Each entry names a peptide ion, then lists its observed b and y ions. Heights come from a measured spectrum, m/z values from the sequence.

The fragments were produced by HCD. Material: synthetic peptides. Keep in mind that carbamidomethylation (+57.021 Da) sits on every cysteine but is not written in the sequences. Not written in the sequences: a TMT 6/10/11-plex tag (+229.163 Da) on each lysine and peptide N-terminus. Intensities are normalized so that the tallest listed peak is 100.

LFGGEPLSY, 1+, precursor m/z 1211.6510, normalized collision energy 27
343.254=9 = b1
479.250=8 = y4
490.323=13 = b2
547.344=7 = b3
604.366=8 = b4
733.408=100 = b5
830.461=7 = b6
869.404=7 = y8
943.545=24 = b7
1030.577=23 = b8

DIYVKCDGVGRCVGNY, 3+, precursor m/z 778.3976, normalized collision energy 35
182.081=10 = y1
296.124=4 = y2
345.197=84 = b1
353.146=2 = y3
458.281=36 = b2
539.339=22 = b5++
619.354=9 = b6++
621.345=39 = b3
676.868=100 = b7++
705.379=22 = b8++
720.413=18 = b4
754.913=21 = b9++
783.424=9 = b10++
807.390=7 = y12++
825.367=10 = y7
856.924=8 = y13++
938.456=10 = y14++
981.457=63 = y9
994.998=17 = y15++
1096.484=3 = y10
1256.515=7 = y11
1613.773=3 = y12

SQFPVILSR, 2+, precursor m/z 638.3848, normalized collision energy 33
175.119=88 = y1
262.151=18 = y2
317.202=38 = b1
375.235=13 = y3
445.261=51 = b2
592.329=87 = b3
684.440=58 = y6
788.450=100 = b5
831.509=37 = y7
901.534=63 = b6
959.567=30 = y8
1014.619=18 = b7
1101.651=22 = b8

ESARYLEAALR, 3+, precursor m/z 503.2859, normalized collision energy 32
175.119=76 = y1
288.203=6 = y2
337.195=37 = b4++
359.213=6 = b1
359.240=6 = y3
418.727=6 = b5++
430.277=51 = y4
446.245=14 = b2
475.269=7 = b6++
496.288=2 = y8++
517.282=22 = b3
531.806=4 = y9++
539.790=37 = b7++
559.320=63 = y5
575.309=70 = b8++
610.827=100 = b9++
667.369=38 = b10++
672.404=36 = y6
835.467=31 = y7
1149.610=4 = b8
1220.647=5 = b9